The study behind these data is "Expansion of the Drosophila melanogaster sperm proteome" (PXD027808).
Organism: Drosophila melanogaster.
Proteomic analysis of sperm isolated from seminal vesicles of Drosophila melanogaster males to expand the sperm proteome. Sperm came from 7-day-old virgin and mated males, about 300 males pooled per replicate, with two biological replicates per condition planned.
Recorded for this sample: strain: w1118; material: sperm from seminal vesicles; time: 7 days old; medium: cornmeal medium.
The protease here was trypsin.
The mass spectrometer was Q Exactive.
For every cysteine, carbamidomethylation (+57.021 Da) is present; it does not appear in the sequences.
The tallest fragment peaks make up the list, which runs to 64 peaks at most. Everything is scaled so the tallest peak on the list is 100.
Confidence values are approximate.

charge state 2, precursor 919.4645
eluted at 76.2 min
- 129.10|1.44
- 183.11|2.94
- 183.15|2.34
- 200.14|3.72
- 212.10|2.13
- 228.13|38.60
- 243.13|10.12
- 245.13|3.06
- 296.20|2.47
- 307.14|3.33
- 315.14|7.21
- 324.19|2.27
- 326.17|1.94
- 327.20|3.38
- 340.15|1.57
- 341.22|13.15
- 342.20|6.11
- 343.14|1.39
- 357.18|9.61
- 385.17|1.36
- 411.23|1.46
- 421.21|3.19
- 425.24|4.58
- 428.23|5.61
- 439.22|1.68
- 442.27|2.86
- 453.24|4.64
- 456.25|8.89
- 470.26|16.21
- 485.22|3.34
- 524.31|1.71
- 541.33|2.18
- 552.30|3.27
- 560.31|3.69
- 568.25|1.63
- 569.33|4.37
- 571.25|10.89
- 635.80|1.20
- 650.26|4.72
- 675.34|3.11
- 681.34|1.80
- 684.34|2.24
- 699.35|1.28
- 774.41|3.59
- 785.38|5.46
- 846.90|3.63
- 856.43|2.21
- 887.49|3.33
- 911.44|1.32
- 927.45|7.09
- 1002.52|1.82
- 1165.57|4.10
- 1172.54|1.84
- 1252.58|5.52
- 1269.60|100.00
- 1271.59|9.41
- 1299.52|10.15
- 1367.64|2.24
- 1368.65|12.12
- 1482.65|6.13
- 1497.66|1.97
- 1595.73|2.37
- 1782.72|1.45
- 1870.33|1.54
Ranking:
1. LNLEVPNMAATITYCK (0.99)
Mods: only the fixed ones
Mass error: +1.7 ppm
Bond coverage: 11 of 15
Species: Drosophila melanogaster
Order taken from the database: L1-N2, N7-M8, T13-Y14, C15-K16
Fragment assignments: 1269.60 -> y11, 228.13 -> b2, 470.26 -> b4, 341.22 -> b3, 1368.65 -> y12, 571.25 -> y4, 243.13 -> int. LE, 357.18 -> int. NLE, 456.25 -> int. NLEV, 927.45 -> y8, 342.20 -> int. LEV, 1252.58 -> y11-17, 785.38 -> y6, 453.24 -> b4-17, 569.33 -> b5, 200.14 -> a2, 485.22 -> int. PNMAA, 307.14 -> y2, 552.30 -> b5-17, 442.27 -> a4, 324.19 -> b3-17, 684.34 -> y5, 856.43 -> y7, 541.33 -> a5, 212.10 -> int. PN, 326.17 -> int. EVP, 1172.54 -> y10, 129.10 -> y1-18, 343.14 -> int. PNM